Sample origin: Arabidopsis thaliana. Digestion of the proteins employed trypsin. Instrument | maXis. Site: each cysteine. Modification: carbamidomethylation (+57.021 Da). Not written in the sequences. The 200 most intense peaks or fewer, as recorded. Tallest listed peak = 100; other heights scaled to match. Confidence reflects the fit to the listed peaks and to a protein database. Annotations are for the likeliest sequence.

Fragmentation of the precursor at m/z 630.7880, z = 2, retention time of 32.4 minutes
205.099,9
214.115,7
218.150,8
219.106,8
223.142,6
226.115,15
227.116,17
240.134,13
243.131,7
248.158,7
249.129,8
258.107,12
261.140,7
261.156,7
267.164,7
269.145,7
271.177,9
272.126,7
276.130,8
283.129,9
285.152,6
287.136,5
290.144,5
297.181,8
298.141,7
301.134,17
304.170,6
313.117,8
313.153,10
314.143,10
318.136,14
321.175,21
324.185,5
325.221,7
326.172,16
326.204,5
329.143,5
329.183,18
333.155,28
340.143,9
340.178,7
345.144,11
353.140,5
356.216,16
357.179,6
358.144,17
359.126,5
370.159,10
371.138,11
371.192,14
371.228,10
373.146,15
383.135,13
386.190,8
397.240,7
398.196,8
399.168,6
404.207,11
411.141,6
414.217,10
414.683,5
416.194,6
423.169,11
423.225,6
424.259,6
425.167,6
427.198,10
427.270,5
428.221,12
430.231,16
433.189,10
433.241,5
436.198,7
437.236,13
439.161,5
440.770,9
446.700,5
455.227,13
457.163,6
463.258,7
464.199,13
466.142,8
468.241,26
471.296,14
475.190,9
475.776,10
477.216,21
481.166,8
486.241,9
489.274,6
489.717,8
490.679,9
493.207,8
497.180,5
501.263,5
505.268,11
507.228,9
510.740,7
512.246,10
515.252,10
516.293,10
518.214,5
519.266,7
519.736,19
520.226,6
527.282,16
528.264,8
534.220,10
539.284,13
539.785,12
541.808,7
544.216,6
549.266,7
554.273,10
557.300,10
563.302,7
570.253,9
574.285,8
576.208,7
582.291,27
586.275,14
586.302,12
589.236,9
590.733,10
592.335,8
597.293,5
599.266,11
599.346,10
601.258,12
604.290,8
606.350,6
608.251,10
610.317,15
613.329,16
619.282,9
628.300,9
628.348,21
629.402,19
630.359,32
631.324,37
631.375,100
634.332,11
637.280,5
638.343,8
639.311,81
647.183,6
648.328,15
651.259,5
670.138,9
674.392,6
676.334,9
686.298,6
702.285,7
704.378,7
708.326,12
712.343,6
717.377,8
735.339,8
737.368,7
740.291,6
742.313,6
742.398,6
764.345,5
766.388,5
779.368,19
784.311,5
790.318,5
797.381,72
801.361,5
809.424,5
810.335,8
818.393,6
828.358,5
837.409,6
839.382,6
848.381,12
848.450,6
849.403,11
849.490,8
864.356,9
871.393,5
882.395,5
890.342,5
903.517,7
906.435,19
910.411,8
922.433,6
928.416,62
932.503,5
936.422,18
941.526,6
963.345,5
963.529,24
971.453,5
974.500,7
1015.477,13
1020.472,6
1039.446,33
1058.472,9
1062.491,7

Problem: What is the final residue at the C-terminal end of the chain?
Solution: K = lysine.

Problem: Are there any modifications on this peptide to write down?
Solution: Modifications to report: none.

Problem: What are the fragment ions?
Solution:
- y3, 321.18
- y4, 468.24
- y6, 582.29
- y7, 639.31
- y9, 797.38
- y10, 928.42
- b2, 205.10
- b3, 333.16
- b4, 464.20
- y8-H2O, 708.33
- y9-H2O, 779.37
- y10-H2O, 910.41
- y11-NH3, 1039.45
- y11-H2O(2+), 519.74
- y11-NH3(2+), 520.23
- b5-NH3, 518.21

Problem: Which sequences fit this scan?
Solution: GFQMASGGGFSSK (high, 99%)

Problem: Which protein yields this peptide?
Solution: Subtilisin-like protease SBT1.8 (SBT1.8, Q9ZUF6), residues 184 to 196 (not unique: other genes encoding it, 2).

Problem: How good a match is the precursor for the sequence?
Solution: Compared with the calculated m/z (630.7875), the error amounts to +0.8 ppm.

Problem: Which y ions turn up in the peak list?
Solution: y3, y4, y6, y7, y9 and y10.

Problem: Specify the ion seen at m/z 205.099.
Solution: m/z 205.099, ion b2, the first 2 residues (GF), charge 1+.